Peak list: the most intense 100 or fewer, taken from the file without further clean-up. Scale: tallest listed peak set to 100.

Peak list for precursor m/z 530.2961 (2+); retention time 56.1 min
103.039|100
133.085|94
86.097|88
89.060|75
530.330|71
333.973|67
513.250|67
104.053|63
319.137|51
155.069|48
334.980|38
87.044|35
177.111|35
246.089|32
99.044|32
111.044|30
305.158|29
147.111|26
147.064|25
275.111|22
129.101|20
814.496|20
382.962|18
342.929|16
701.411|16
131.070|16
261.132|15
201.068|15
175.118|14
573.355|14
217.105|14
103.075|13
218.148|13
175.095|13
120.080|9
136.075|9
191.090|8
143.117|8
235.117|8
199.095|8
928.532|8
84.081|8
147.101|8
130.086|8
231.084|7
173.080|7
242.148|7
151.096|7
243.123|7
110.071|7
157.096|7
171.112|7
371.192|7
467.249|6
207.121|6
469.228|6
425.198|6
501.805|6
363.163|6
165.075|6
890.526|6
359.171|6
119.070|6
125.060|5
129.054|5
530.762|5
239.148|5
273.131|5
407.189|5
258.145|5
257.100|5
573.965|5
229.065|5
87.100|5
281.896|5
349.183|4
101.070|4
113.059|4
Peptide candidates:
1. MNLQELLAK - 99%
Modified residues: none; Molecular formula: C46H82N12O14S; Calculated mass: 1058.5794 Da; Error: -1.7 ppm; Matched intensity: 22%; Bonds covered: 6 of 8; Protein's organism: Saccharomyces cerevisiae; Precursor neutral mass: 1058.578 Da; Order taken from the database: E5-L7
Annotated peaks: 84.081 (imm K-NH3), 86.097 (imm L/I), 87.100 (imm L/I+i), 101.070 (imm Q), 104.053 (imm M), 129.101 (y1-H2O), 130.086 (y1-NH3), 147.111 (y1), 218.148 (y2), 229.065 (b2-NH3), 246.089 (b2), 359.171 (b3), 573.355 (y5), 701.411 (y6), 814.496 (y7), 928.532 (y8)

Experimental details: Derived from Saccharomyces cerevisiae. The sample: strain: BY4741; material: cells; genotype: NAT3-protein A tagged; treatment: bait Nat3p (NatB); extract: IgG affinity purification of translating ribosomes (sel-TRAP). Proteolysis: trypsin. Peptides were fragmented with HCD and the spectra were recorded on Q Exactive.